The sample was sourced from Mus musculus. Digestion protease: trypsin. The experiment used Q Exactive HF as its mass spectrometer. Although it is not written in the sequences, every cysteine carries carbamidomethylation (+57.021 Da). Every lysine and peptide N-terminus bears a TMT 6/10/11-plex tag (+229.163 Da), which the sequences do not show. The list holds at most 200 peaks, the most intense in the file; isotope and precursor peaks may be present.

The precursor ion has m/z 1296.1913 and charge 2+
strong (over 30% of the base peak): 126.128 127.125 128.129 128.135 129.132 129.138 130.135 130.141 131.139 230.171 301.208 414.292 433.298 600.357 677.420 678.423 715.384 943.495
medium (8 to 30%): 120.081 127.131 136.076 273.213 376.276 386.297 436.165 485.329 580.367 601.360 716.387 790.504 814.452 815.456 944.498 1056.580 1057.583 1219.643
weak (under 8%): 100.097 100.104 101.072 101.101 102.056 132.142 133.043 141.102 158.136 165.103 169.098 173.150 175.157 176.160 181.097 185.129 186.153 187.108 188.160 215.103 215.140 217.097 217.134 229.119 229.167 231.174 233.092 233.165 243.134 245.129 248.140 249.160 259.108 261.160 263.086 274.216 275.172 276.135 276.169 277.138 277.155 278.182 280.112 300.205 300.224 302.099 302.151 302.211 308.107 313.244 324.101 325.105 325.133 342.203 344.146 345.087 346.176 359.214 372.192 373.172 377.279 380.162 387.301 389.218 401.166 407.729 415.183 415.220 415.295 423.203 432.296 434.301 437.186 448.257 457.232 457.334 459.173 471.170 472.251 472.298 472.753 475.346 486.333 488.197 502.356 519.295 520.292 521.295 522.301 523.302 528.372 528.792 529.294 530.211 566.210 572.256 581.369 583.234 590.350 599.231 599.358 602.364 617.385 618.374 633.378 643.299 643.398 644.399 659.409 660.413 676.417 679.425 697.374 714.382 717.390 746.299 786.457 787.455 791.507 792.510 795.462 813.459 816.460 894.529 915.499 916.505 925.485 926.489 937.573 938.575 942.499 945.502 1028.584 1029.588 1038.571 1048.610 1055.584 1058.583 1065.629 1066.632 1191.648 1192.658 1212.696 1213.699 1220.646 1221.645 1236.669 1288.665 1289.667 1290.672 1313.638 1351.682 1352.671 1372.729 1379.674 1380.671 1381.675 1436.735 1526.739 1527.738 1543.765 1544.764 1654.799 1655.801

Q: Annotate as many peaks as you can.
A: y1 at 376.276, y2 at 433.298, y3 at 580.367, y4 at 677.420, y5 at 790.504, y6 at 937.573, y7 at 1065.629, y8 at 1212.696, y9 at 1372.729, b1 at 301.208, b2 at 414.292, b3 at 485.329, b4 at 600.357, b5 at 715.384, b6 at 814.452, b7 at 943.495, b8 at 1056.580, b9 at 1219.643, b10 at 1379.674, b11 at 1526.739, b12 at 1654.799, y4-18 at 659.409, y7-17 at 1048.610, b5-18 at 697.374, b7-18 at 925.485, b8-18 at 1038.571, a1 at 273.213, a2 at 386.297, a3 at 457.334, a6 at 786.457, a7 at 915.499, a8 at 1028.584, a9 at 1191.648, a10 at 1351.682, LA internal at 185.129, DV-28 internal at 187.108, DV internal at 215.103, EL-28 internal at 215.140, PF-28 internal at 217.134, VE internal at 229.119, FL-28 internal at 233.165, EL internal at 243.134, PF internal at 245.129, FQ-28 internal at 248.140, LY-28 internal at 249.160, FL internal at 261.160, FQ internal at 276.135, LY internal at 277.155, CF-28 internal at 280.112, ADD internal at 302.099, PFG internal at 302.151, CF internal at 308.107, YC internal at 324.101, VEL internal at 342.203, DVE internal at 344.146, QFL internal at 389.218, ADDV internal at 401.166, LADD internal at 415.183, FQF internal at 423.203, CFQ internal at 436.165, LYC internal at 437.186, DVEL internal at 457.232, DDVE internal at 459.173, YCF internal at 471.170, CFQF internal at 583.234, YCFQ internal at 599.231, immonium Q at 101.072, immonium E at 102.056, immonium F at 120.081, immonium C(cam) at 133.043, immonium Y at 136.076, intact tag at 230.171, tag reporter at 126.128, tag reporter at 127.125, tag reporter at 127.131, tag reporter at 128.129, tag reporter at 128.135, tag reporter at 129.132, tag reporter at 129.138, tag reporter at 130.135, tag reporter at 130.141, tag reporter at 131.139, tag reporter 13C at 132.142, intact tag 13C at 231.174, a1 13C at 274.216, FQ internal 13C at 277.138, b1 13C at 302.211, YC internal 13C at 325.105, y1 13C at 377.279, a2 13C at 387.301, b2 13C at 415.295, y2 13C at 434.301, b3 13C at 486.333, y3 13C at 581.369, b4 13C at 601.360, b4 13C2 at 602.364, y4-18 13C at 660.413, y4 13C at 678.423, y4 13C2 at 679.425, b5 13C at 716.387, b5 13C2 at 717.390, a6 13C at 787.455, y5 13C at 791.507, y5 13C2 at 792.510, b6 13C at 815.456, b6 13C2 at 816.460, a7 13C at 916.505, b7-18 13C at 926.489, y6 13C at 938.575, b7 13C at 944.498, b7 13C2 at 945.502, a8 13C at 1029.588, b8 13C at 1057.583, b8 13C2 at 1058.583, y7 13C at 1066.632, a9 13C at 1192.658, y8 13C at 1213.699, b9 13C at 1220.646, b9 13C2 at 1221.645, b10 13C at 1380.671, b10 13C2 at 1381.675, b11 13C at 1527.738, b12 13C at 1655.801

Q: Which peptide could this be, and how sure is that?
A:
#1 ALADDVELYCFQFLPFGK	0.99

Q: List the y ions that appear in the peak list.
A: y1, y2, y3, y4, y5, y6, y7, y8 and y9.